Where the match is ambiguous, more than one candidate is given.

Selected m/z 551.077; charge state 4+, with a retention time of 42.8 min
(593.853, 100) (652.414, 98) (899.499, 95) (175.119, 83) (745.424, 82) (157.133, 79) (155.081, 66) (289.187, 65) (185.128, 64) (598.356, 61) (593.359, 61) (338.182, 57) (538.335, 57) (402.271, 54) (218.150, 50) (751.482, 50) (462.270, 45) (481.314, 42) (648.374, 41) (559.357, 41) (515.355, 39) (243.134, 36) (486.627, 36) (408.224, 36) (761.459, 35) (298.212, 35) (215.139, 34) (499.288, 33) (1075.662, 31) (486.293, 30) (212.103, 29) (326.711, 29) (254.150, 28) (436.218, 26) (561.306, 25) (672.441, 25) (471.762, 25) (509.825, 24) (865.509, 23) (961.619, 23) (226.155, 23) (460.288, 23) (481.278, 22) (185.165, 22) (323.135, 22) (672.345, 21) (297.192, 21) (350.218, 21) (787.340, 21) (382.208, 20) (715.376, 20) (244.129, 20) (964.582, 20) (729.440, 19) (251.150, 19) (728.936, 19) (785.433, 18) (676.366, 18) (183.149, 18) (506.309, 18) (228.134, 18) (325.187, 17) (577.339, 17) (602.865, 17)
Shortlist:
- AIDKAVFPGVQGGPLVHIIAAK | high, 99%
Share of listed intensity explained: 62%
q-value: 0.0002
Protein match: Serine hydroxymethyltransferase (glyA, B5Y8G6)
Position in protein: 247-268
Species: Coprothermobacter proteolyticus
Observed mass: 2200.279 Da
Order not shown by the fragments: A1-I2, D3-A5, P8-G9, V10-Q11, P14-L15, A21-K22
Identified fragments: 593.853 y12-NH3 2+, 652.414 y6, 899.499 b9, 745.424 b7, 157.133 a2, 155.081 int. PG, 289.187 y3, 185.128 b2, 598.356 b6, 538.335 y11 2+, 402.271 y4, 218.150 y2, 751.482 y7, 481.314 y9 2+, 515.355 y5, 486.627 y15 3+ M+1, 298.212 int. IIA, 499.288 b5, 1075.662 y11, 486.293 y15 3+, 212.103 int. GGP, 326.711 y6 2+, 254.150 int. PGV, 509.825 y10 2+, 961.619 y9, 481.278 b5-H2O, 350.218 int. LVH, 382.208 int. PGVQ, 244.129 int. DK, 729.440 y15 2+ M+1, 251.150 int. HI, 728.936 y15 2+, 228.134 int. VQ, 325.187 int. GGPL

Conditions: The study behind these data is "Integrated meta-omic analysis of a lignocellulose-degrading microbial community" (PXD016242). Protease: trypsin. These are HCD spectra acquired on Q Exactive.